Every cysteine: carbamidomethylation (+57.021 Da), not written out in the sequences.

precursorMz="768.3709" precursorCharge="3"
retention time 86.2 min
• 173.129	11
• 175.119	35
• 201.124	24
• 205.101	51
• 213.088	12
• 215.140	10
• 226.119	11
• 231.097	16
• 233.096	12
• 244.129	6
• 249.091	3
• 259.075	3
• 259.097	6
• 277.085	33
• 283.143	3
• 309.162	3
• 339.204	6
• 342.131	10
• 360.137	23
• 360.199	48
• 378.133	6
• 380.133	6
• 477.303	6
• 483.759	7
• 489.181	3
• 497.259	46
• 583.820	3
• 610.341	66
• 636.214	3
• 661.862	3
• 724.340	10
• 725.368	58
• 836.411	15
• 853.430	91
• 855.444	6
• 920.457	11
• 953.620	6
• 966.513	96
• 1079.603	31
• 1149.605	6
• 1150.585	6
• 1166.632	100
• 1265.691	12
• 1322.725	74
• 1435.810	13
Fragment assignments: y(1) (175.119), y(3) (360.199), y(4) (497.259), y(5) (610.341), y(6) (725.368), y(7) (853.430), y(8) (966.513), y(8)++ (483.759), y(9) (1079.603), y(10) (1166.632), y(10)++ (583.820), y(11) (1265.691), y(12) (1322.725), y(12)++ (661.862), y(13) (1435.810), b(2) (233.096), b(3) (380.133), y(7)-NH3 (836.411), y(10)-NH3 (1149.605), a(2) (205.101), internal-SI-CO (173.129), internal-SI (201.124), internal-ET-H2O (213.088), internal-GVS-H2O (226.119), internal-ET (231.097), internal-GVS (244.129), internal-M[Oxidation]E-CO (249.091), internal-M[Oxidation]E-H2O (259.075), internal-M[Oxidation]E (277.085), internal-M[Oxidation]ET (378.133), internal-ETEE (489.181)
Plausible peptides:
- TMM[Oxidation]ETEEIGVSILQDLHGQR - 0.90
- TM[Oxidation]METEEIGVSILQDLHGQR - 0.05
Molecular formula: C95H159N27O35S2
Monoisotopic mass: 2302.0933 Da
Mass error: -1.1 ppm
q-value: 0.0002
Neutral mass: 2302.091 Da

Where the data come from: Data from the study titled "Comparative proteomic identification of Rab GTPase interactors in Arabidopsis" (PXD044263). Origin (species): Arabidopsis thaliana. Liquid-grown seedling roots treated with NAA; DTSSP crosslinking, microsome solubilisation in CHAPS, anti-GFP magnetic bead co-IP; short SDS-PAGE, in-gel trypsin digestion; C18 nanoLC 60 min gradient, Q Exactive HF, top-12 HCD. The peptides come from proteins digested with trypsin.